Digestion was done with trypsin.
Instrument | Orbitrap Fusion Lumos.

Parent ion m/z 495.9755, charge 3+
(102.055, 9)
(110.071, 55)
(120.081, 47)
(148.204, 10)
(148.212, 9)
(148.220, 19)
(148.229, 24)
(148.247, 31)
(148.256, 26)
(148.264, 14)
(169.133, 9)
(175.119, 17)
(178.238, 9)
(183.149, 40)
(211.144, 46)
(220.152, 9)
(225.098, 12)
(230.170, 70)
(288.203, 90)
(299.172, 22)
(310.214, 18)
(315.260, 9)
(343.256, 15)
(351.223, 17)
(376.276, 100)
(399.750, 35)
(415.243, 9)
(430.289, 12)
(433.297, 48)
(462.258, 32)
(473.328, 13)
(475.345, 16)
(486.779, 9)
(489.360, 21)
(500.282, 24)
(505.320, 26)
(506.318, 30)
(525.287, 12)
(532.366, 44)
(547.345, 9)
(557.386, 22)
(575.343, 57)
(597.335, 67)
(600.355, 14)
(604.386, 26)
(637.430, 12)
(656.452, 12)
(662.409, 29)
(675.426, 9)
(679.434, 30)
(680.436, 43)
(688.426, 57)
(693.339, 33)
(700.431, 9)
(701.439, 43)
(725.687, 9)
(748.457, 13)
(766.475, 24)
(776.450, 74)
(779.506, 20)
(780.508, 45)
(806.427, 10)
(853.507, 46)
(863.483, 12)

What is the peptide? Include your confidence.
[TMT6plex]-MTILPPVEK[TMT6plex]
Match probability: 99%

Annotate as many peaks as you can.
immonium E at 102.055 | whole tag at 230.170 | y4 2+ at 351.223 | y1 at 376.276 | y5 2+ at 399.750 | b2 at 462.258 | y2 at 505.320 | a3 at 547.345 | b3 at 575.343 | y3 at 604.386 | b4 at 688.426 | y4 at 701.439

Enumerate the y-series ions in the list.
y1, y2, y3, y4 and y5.

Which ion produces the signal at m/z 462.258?
m/z 462.258 is assigned as b2, that is, the first 2 residues (MT), charge 1+.

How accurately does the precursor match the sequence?
The deviation from the calculated m/z of 495.9753 is +0.3 ppm.